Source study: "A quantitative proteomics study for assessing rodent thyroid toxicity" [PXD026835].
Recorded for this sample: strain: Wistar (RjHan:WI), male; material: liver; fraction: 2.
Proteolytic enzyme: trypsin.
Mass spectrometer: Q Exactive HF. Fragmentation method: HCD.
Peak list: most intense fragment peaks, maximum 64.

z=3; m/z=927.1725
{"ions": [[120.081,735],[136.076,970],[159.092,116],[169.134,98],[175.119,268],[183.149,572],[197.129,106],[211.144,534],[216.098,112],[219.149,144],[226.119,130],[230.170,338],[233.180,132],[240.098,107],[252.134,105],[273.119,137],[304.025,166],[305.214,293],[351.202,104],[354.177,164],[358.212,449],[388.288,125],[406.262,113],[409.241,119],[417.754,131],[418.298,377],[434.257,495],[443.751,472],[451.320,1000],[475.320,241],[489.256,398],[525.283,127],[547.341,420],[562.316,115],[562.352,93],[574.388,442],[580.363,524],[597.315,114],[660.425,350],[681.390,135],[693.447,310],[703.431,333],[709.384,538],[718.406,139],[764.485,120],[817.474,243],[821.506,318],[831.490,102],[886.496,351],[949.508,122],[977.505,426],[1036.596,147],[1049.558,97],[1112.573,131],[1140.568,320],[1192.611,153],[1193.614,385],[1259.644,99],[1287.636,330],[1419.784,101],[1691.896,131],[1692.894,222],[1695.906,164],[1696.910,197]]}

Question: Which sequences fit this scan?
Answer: [TMTpro]-LGVENC[Carbamidomethyl]YFPIFVSQGALEK[TMTpro] (firm)

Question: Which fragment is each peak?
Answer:
| m/z | ion |
|---|---|
| 451.320 | y1+ |
| 580.363 | y2+ |
| 693.447 | y3+ |
| 764.485 | y4+ |
| 821.506 | y5+ |
| 1036.596 | y7+ |
| 418.298 | b1+ |
| 475.320 | b2+ |
| 574.388 | b3+ |
| 703.431 | b4+ |
| 817.474 | b5+ |
| 977.505 | b6+ |
| 1140.568 | b7+ |
| 1287.636 | b8+ |
| 562.352 | y2-H2O+ |
| 949.508 | a6+ |
| 1112.573 | a7+ |
| 1259.644 | a8+ |
| 183.149 | int. PI-CO |
| 211.144 | int. PI |
| 216.098 | int. SQ |
| 273.119 | int. SQG |
| 358.212 | int. FPI |
| 120.081 | Imm-F |
| 136.076 | Imm-Y |
| 305.214 | intact tag |

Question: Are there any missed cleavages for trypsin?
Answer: No, none.

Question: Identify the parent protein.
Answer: Bifunctional glutamate/proline--tRNA ligase (Eprs1, A0A8I6GJ92), residues 1078 to 1096; it is shared, with other genes numbering 1.

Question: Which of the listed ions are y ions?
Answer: y1, y2, y3, y4, y5 and y7.